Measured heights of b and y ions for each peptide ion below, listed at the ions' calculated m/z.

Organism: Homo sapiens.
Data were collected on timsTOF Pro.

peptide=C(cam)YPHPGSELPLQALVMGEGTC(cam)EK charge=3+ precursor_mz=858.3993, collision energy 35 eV
436.186 : 714 [y3]
537.234 : 554 [y4]
594.255 : 559 [y5]
690.324 : 999 [b12(2+)]
718.350 : 140 [y13(2+)]
723.298 : 388 [y6]
725.843 : 528 [b13(2+)]
780.319 : 223 [y7]
782.385 : 336 [b14(2+)]
831.919 : 642 [b15(2+)]
887.939 : 424 [y16(2+)]
897.439 : 300 [b16(2+)]
911.360 : 264 [y8]
928.362 : 295 [b8]
990.471 : 662 [b18(2+)]
1010.428 : 445 [y9]
1041.446 : 336 [b9]
1123.512 : 310 [y10]
1194.549 : 409 [y11]
1322.608 : 347 [y12]

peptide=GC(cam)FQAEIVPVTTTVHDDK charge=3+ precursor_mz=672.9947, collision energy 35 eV
218.059 : 154 [b2]
262.140 : 202 [y2]
365.128 : 129 [b3]
377.167 : 136 [y3]
458.722 : 160 [y8(2+)]
493.186 : 86 [b4]
514.226 : 160 [y4]
556.783 : 483 [y10(2+)]
564.224 : 209 [b5]
606.317 : 210 [y11(2+)]
613.294 : 159 [y5]
693.266 : 366 [b6]
714.342 : 145 [y6]
727.380 : 162 [y13(2+)]
762.899 : 293 [y14(2+)]
806.350 : 100 [b7]
815.389 : 450 [y7]
826.928 : 133 [y15(2+)]
900.462 : 190 [y16(2+)]
905.419 : 117 [b8]
916.437 : 330 [y8]
980.478 : 155 [y17(2+)]
1002.471 : 131 [b9]
1015.505 : 159 [y9]
1101.540 : 41 [b10]
1112.558 : 999 [y10]
1211.627 : 178 [y11]
1453.753 : 160 [y13]

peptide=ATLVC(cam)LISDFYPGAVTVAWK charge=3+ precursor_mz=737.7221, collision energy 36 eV
286.176 : 46 [b3]
333.192 : 182 [y2]
385.245 : 68 [b4]
404.229 : 50 [y3]
464.766 : 404 [y9(2+)]
503.298 : 122 [y4]
545.275 : 75 [b5]
546.298 : 73 [y10(2+)]
604.345 : 201 [y5]
658.359 : 216 [b6]
703.414 : 180 [y6]
771.443 : 166 [b7]
774.451 : 325 [y7]
831.472 : 328 [y8]
858.475 : 55 [b8]
928.525 : 999 [y9]
963.495 : 47 [y17(2+)]
973.502 : 171 [b9]
1091.588 : 85 [y10]
1120.571 : 104 [b10]
1238.657 : 67 [y11]
1283.634 : 19 [b11]
1353.684 : 29 [y12]
1440.716 : 61 [y13]
1553.800 : 36 [y14]